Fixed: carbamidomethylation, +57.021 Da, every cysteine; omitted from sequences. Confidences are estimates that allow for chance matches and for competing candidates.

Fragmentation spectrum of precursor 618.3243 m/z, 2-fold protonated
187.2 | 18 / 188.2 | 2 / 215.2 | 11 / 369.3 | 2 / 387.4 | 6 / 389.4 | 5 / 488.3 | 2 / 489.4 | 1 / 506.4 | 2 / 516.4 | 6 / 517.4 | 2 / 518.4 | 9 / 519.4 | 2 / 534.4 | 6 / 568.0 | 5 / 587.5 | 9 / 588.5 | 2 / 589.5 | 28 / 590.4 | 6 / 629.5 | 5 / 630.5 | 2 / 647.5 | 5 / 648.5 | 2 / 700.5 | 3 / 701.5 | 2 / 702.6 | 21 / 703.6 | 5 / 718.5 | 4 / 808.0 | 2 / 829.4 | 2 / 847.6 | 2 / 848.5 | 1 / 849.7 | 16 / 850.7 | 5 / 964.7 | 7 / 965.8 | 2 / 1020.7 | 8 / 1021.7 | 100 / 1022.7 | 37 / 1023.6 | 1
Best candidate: TLGDFLAEYAK[Label:13C(6)15N(2)] 99%
Modified residues: a heavy SILAC label on K11
Elemental formula: C51[13C]6H86N10[15N]2O18
Monoisotopic mass: 1234.6325 Da
Matched intensity: 89%
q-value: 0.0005
Protein's organism: Mus musculus
Measured neutral mass: 1234.634 Da
Annotation: 187.2 -> a2 | 215.2 -> b2 | 369.3 -> b4-H2O | 387.4 -> b4 | 389.4 -> y3 | 516.4 -> b5-H2O | 518.4 -> y4 | 519.4 -> y4 M+1 | 534.4 -> b5 | 568.0 -> y10++ | 589.5 -> y5 | 590.4 -> y5 M+1 | 629.5 -> b6-H2O | 647.5 -> b6 | 648.5 -> b6 M+1 | 700.5 -> b7-H2O | 702.6 -> y6 | 703.6 -> y6 M+1 | 718.5 -> b7 | 847.6 -> b8 | 849.7 -> y7 | 850.7 -> y7 M+1 | 964.7 -> y8 | 965.8 -> y8 M+1 | 1021.7 -> y9 | 1022.7 -> y9 M+1

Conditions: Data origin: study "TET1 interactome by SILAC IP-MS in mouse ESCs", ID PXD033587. Organism of origin: Mus musculus. Sample conditions: material: embryonic stem cells; silac mix: empty vector IP (light) vs Tet1 FLAG IP (heavy). Proteolysis was carried out with trypsin. The fragmentation method was CID, and the measurements were made on LTQ Orbitrap Velos. The fragment scans are low resolution (about ±0.5 m/z).